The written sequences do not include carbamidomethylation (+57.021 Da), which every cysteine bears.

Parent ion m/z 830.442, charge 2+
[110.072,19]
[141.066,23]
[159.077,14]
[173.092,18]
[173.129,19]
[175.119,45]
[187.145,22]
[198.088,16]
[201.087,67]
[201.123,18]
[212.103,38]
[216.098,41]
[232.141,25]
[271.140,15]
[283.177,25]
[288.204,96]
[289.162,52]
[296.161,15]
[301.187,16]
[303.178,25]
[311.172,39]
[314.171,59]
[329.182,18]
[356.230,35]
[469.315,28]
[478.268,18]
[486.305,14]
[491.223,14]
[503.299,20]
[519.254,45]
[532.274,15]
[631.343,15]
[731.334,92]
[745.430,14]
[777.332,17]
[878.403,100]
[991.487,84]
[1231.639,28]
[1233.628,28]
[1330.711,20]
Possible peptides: {"EALLK[GG]IFPDSEQR": "99%"}
Modifications: a diglycine remnant of ubiquitin on K5
Chemical formula: C73H118N20O24
Intensity explained: 50%
Cleavages seen: 9 of 12
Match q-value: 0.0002
Organism: Homo sapiens
Peak identities: 173.092 = a2, 175.119 = y1, 201.087 = b2, 296.161 = b3-H2O, 303.178 = y2, 314.171 = b3, 356.230 = internal-LK[GG], 469.315 = internal-LLK[GG], 503.299 = internal-K[GG]IF, 519.254 = y4, 731.334 = y6, 878.403 = y7, 991.487 = y8, 1233.628 = y9

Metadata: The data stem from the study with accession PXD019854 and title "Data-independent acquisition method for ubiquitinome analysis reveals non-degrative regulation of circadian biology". The sample comes from Homo sapiens. Sample details: strain: U2OS; material: cells; treatment: MG132 (proteasome inhibitor); dose: 10 µM; time: 4 h; medium: DMEM with 10% fetal bovine serum; extract: diGly (K-ε-GG) antibody enrichment; fraction: pool P1. Proteins were subjected to digestion with trypsin. Data were collected with HCD fragmentation on Q Exactive.